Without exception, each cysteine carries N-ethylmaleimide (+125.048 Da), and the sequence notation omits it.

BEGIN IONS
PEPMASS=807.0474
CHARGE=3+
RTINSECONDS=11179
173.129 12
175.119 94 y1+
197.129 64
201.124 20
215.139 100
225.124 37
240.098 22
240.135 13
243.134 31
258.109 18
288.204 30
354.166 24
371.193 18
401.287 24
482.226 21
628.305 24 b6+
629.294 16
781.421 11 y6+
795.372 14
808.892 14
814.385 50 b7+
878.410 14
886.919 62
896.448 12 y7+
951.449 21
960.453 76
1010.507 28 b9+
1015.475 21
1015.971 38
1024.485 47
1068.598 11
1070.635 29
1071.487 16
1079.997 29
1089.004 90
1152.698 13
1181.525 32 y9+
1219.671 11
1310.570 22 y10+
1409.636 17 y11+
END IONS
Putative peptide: RGDGIEWPVVEGCDQYTLTR (90%)
Modified residues: only the fixed ones
Molecular formula: C105H159N29O35S
Error: -2.9 ppm
Matched intensity: 23%
Cleavages seen: 8 of 19
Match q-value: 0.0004
From protein: Palmitoyltransferase (Dmel\CG5196, Q9VG80)
Residues the ladder does not order: R1-E6, P8-V9, G12-C13, Q15-T19

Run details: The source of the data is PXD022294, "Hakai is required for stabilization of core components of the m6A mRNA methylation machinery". Sample organism: Drosophila melanogaster. Recorded for this sample: strain: S2R+; material: cells; genotype: control knockdown (lacZ dsRNA). Peptides were generated by digestion with trypsin. Mass spectrometer: Q Exactive Plus. Fragmentation method: HCD.